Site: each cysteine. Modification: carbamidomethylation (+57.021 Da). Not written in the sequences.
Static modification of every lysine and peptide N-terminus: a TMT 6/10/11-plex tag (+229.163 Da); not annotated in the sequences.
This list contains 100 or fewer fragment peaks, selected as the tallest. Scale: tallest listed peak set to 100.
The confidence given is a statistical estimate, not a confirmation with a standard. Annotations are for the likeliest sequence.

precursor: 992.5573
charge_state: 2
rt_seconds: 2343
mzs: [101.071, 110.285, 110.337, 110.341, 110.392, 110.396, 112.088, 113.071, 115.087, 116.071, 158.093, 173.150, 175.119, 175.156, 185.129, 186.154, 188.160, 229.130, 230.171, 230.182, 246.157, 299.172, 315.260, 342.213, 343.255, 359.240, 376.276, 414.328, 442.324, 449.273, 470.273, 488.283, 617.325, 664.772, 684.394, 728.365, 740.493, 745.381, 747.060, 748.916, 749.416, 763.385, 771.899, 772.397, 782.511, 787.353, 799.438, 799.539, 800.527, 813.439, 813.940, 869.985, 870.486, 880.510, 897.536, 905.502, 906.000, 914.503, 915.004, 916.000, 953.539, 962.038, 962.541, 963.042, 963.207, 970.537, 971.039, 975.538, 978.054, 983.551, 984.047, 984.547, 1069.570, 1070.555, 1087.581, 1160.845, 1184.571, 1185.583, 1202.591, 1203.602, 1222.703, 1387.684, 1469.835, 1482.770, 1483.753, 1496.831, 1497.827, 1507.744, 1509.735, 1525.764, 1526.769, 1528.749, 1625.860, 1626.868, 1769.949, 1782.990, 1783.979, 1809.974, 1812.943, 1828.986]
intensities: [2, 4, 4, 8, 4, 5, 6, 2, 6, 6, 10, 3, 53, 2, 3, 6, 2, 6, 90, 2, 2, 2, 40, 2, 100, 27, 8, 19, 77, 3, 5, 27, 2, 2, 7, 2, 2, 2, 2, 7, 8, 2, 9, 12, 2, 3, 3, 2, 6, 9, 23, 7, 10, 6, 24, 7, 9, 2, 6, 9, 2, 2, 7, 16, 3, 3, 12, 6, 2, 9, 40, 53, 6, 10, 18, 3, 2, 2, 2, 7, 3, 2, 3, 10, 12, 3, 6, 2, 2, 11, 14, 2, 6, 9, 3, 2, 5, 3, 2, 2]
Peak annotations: y1 at 175.119, y2 at 246.157, y3 at 359.240, y4 at 488.283, y5 at 617.325, y6 at 745.381, y9 at 1087.581, y10 at 1202.591, y13++ at 771.899, b1 at 343.255, b2 at 442.324, b5 at 782.511, b6 at 897.536, b10++ at 684.394, b11 at 1496.831, b11++ at 748.916, b12 at 1625.860, b12++ at 813.439, b13++ at 869.985, b14++ at 905.502, y1-NH3 at 158.093, y2-NH3 at 229.130, y3-NH3 at 342.213, y4-H2O at 470.273, y6-NH3 at 728.365, y9-H2O at 1069.570, y9-NH3 at 1070.555, y10-NH3 at 1185.583, y13-NH3 at 1525.764, y13-NH3++ at 763.385, b6-NH3 at 880.510, b9-NH3 at 1222.703, a1 at 315.260, a2 at 414.328, p-H2O++ at 983.551, p-NH3++ at 984.047, int(LA) at 185.129, Q immonium at 101.071, R-NH3 immonium at 112.088, whole tag at 230.171, b11++ 13C at 749.416, y13++ 13C at 772.397, b13++ 13C at 870.486, b14++ 13C at 906.000, p-NH3++ 13C at 984.547, y13-NH3 13C at 1526.769, b12 13C at 1626.868
Assignment: LVPSRDQTLQEELAR
Est. probability: 99%
Mods: only the fixed ones | Elemental formula: C82[13C]4H147N24[15N]O28 | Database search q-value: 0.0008

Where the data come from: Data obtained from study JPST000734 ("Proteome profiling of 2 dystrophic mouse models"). Material from Mus musculus was analysed. Sample details: strain: C57BL/6 background; material: tibialis anterior muscle; health: mixed: healthy and Duchenne muscular dystrophy models; time: 16 weeks of age; multiplexed genotypes: wild type, mdx, mdx52 (3 mice each); fraction: IEF fraction 61. The protease used was trypsin. The mass spectrometer used was Q Exactive, with HCD as the fragmentation method.